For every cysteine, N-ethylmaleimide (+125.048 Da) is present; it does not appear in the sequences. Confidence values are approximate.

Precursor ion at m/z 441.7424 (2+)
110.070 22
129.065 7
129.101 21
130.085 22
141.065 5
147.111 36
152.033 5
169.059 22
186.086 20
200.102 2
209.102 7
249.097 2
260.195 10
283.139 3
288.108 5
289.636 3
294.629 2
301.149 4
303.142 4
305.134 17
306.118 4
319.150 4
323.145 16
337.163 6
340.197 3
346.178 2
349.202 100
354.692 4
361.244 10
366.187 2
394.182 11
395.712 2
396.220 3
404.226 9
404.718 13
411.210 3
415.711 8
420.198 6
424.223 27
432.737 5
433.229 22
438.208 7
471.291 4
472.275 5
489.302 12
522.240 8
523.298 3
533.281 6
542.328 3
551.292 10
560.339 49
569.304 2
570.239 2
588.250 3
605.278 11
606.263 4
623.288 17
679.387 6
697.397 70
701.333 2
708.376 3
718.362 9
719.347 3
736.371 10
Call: GQHAQTLK (prob. 99%)
Precursor error: -1.9 ppm
Explained intensity: 84%
Backbone bonds with an ion: 6 of 7
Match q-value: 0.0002
Measured neutral mass: 881.470 Da
Specificity: one end was not made by the enzyme
Order not fixed by the main ion series: G1-Q2
Assignments:
- 147.111: y1
- 260.195: y2
- 361.244: y3
- 489.302: y4
- 560.339: y5
- 697.397: y6
- 349.202: y6^2
- 186.086: b2
- 323.145: b3
- 394.182: b4
- 522.240: b5
- 623.288: b6
- 736.371: b7
- 129.101: y1-H2O
- 130.085: y1-NH3
- 471.291: y4-H2O
- 472.275: y4-NH3
- 542.328: y5-H2O
- 679.387: y6-H2O
- 340.197: y6-H2O^2
- 404.226: y7-H2O^2
- 404.718: y7-NH3^2
- 169.059: b2-NH3
- 305.134: b3-H2O
- 306.118: b3-NH3
- 605.278: b6-H2O
- 606.263: b6-NH3
- 303.142: b6-H2O^2
- 718.362: b7-H2O
- 719.347: b7-NH3
- 366.187: a4
- 708.376: a7
- 432.737: p-H2O^2
- 433.229: p-NH3^2
- 200.102: internal AQ
- 209.102: internal HA
- 283.139: internal AQT-H2O
- 301.149: internal AQT
- 337.163: internal QHA
- 438.208: internal HAQT
- 110.070: immonium H

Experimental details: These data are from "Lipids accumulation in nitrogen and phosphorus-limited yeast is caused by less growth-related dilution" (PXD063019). Species in the dataset: Yarrowia lipolytica and Rhodotorula toruloides. Conditions of this sample: strain: IFO0880; material: cells; method: label-free data-dependent acquisition, Orbitrap Fusion Lumos. Digestion was done with trypsin. Ion dissociation was performed by HCD.